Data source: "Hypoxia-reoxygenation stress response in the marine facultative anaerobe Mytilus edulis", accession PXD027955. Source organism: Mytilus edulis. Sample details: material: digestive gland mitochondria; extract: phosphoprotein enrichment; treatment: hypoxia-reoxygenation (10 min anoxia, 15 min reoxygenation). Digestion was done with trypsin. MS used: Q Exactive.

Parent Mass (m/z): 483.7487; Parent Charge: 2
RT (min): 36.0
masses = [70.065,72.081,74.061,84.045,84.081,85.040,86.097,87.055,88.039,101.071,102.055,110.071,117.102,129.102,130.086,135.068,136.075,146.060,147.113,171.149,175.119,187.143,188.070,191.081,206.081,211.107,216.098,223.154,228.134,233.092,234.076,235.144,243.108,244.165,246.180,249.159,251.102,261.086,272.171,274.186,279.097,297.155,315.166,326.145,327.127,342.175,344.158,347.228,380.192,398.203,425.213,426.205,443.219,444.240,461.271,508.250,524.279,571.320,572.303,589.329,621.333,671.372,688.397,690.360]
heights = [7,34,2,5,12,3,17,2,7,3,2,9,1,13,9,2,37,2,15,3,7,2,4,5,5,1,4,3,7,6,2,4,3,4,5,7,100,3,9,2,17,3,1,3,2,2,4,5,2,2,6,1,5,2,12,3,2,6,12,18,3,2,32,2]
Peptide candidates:
1) DYVQNTVK [0.99]
Bond coverage: 6 of 7; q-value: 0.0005; Observed mass: 965.483 Da
Ions assigned: 251.102 is a2, 136.075 is imm(Y), 72.081 is imm(V), 688.397 is y6, 589.329 is y5, 279.097 is b2, 147.113 is y1, 129.102 is y1-H2O, 572.303 is y5-NH3, 461.271 is y4, 84.081 is imm(K-NH3), 130.086 is y1-NH3, 228.134 is internal VQ, 88.039 is a1, 571.320 is y5-H2O, 246.180 is y2, 84.045 is imm(Q-NH3), 347.228 is y3, 216.098 is internal NT, 344.158 is internal QNT, 243.108 is internal QN, 101.071 is imm(Q), 326.145 is internal QNT-H2O, 297.155 is internal NTV-H2O, 261.086 is b2-H2O, 87.055 is imm(N), 74.061 is imm(T), 342.175 is internal VQN, 444.240 is y4-NH3, 671.372 is y6-NH3, 315.166 is internal NTV